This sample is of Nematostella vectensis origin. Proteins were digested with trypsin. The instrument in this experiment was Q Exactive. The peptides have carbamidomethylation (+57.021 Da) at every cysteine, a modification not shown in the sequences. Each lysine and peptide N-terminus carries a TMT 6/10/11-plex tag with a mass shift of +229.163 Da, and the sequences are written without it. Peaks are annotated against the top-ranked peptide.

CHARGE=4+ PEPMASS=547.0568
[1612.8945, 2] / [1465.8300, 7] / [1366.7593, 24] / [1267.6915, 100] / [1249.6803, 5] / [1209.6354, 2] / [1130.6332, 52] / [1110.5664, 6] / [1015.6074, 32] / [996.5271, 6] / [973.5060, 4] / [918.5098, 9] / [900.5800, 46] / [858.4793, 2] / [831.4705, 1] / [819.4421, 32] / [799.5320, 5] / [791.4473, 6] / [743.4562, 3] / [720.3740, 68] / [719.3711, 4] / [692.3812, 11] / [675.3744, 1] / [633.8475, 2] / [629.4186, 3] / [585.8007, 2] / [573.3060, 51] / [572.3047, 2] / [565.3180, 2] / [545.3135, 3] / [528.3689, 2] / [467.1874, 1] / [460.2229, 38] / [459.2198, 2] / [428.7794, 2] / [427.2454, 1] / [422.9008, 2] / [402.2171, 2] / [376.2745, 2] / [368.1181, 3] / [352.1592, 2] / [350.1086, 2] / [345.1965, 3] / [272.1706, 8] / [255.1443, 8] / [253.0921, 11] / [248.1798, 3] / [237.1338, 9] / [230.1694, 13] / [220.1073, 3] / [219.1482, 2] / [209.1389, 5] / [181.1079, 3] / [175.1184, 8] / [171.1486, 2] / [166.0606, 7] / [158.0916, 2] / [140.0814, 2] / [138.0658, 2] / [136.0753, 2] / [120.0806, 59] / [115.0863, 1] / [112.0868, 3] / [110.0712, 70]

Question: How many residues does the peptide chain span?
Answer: Its length is 15 residues.

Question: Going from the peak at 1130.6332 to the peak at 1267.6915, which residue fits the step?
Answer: Delta = 137.0583; match: histidine (H) (residue mass 137.0589).

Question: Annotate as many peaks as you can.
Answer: 175.1184 (y1 +R), 272.1706 (y2 +P), 799.5320 (y5 +GLK), 900.5800 (y6 +T), 1015.6074 (y7 +D), 1130.6332 (y8 +D), 1267.6915 (y9 +H), 1366.7593 (y10 +V), 1465.8300 (y11 +V), 1612.8945 (y12 +F), 345.1965 (b1 +D), 460.2229 (b2 +D), 573.3060 (b3 +L), 720.3740 (b4 +F), 819.4421 (b5 +V), 918.5098 (b6 +V), 585.8007 (b8²⁺ +HD), 158.0916 (y1-NH3), 255.1443 (y2-NH3), 1249.6803 (y9-H2O), 675.3744 (y10-NH3²⁺), 545.3135 (a3), 692.3812 (a4), 791.4473 (a5), 209.1389 (internal VH-CO), 237.1338 (internal VH), 253.0921 (internal HD), 352.1592 (internal VHD), 368.1181 (internal HDD), 467.1874 (internal VHDD), 528.3689 (internal GLK), 629.4186 (internal TGLK), 110.0712 (immonium H), 112.0868 (immonium R-NH3), 120.0806 (immonium F), 230.1694 (intact tag)

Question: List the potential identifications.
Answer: DDLFVVHDDTGLKPR
Assignment confidence: 0.99

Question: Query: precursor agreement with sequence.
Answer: Calculated m/z 547.0559 implies an error of +1.7 ppm.

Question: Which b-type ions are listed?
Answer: b1, b2, b3, b4, b5, b6 and b8.